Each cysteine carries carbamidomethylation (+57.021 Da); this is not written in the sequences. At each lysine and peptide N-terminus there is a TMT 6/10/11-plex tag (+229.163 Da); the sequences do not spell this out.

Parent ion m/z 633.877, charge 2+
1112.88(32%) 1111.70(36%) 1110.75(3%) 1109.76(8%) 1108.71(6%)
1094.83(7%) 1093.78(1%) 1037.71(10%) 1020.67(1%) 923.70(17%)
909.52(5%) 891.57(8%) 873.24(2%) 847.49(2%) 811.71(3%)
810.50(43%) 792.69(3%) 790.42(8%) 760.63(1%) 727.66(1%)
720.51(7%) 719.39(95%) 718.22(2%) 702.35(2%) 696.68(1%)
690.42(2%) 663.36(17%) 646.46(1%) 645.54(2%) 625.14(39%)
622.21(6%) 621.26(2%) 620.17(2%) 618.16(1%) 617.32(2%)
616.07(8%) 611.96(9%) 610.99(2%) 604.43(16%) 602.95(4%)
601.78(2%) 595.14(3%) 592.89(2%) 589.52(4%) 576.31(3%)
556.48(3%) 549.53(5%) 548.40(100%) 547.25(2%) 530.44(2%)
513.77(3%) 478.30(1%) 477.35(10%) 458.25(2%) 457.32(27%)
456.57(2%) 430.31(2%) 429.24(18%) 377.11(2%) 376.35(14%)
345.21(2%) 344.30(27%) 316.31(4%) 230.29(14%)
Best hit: NIFDATK (secure)
Molecular formula: C52[13C]8H97N11[15N]2O16
Calculated mass: 1265.7385 Da
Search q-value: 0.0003
Protein's organism: Paratrimastix pyriformis
Neutral mass: 1265.739 Da
Fragment matches: {"a1": 316.31, "b1": 344.30, "y1": 376.35, "a2": 429.24, "b2": 457.32, "b2 13C": 458.25, "y2": 477.35, "y2 13C": 478.30, "y3": 548.40, "y3 13C": 549.53, "a3": 576.31, "b3": 604.43, "parent-H2O++": 625.14, "y4": 663.36, "b4-NH3": 702.35, "b4": 719.39, "b4 13C": 720.51, "b5": 790.42, "y5": 810.50, "b6": 891.57, "y6": 923.70}

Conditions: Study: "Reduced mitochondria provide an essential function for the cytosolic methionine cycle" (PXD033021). Species sampled: Paratrimastix pyriformis. Cleaved with trypsin. Setup: Orbitrap Fusion, CID. Low-resolution MS/MS; allow 0.5 m/z on fragment masses.